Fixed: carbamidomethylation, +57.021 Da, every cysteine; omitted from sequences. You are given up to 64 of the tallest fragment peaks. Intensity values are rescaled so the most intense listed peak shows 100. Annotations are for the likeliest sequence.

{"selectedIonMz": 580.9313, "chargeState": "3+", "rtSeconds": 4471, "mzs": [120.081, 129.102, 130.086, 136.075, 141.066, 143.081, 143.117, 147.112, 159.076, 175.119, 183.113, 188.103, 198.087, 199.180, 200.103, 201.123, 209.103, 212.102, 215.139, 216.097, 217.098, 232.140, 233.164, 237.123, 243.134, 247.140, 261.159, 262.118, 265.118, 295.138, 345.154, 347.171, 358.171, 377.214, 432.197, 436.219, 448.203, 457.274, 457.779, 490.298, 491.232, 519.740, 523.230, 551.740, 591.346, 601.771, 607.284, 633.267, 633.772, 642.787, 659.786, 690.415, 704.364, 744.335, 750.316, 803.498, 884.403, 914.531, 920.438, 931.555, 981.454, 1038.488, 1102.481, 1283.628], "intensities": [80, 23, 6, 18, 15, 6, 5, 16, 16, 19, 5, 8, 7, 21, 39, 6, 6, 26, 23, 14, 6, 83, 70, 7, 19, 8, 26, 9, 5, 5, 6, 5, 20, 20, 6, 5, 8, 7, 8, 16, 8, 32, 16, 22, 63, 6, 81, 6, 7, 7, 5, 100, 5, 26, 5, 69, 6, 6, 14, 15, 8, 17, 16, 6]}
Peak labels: 175.119 y(1) +R, 232.140 y(2) +G, 347.171 y(3) +D, 607.284 y(5) +PY, 744.335 y(6) +H, 523.230 y(9)²⁺ +PGM[+15.9949], 1102.481 y(10) +G, 551.740 y(10)²⁺, 633.267 y(11)²⁺ +Y, 261.159 b(2) +IF, 295.138 y(5)-H2O²⁺, 884.403 y(8)-CH4SO, 981.454 y(9)-CH4SO, 491.232 y(9)-CH4SO²⁺, 519.740 y(10)-CH4SO²⁺, 358.171 b(3)-NH3, 233.164 a(2), 212.102 internal-GPG, 120.081 Imm-F, 136.075 Imm-Y, 633.772 y(11)²⁺ M+1
Proposed sequence: IFNTYGPGM[+15.9949]HPYDGR - almost certain
Monoisotopic mass: 1739.7726 Da
Observed mass: 1739.772 Da

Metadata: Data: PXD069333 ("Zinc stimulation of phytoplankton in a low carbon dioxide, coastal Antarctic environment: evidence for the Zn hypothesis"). Experimental condition: organism: marine phytoplankton community (marine metagenome); material: seawater particulate biomass on GFF filter; setting: coastal Antarctic surface ocean, shipboard incubation; treatment: iron. Digest: trypsin. Data were collected on Orbitrap Fusion.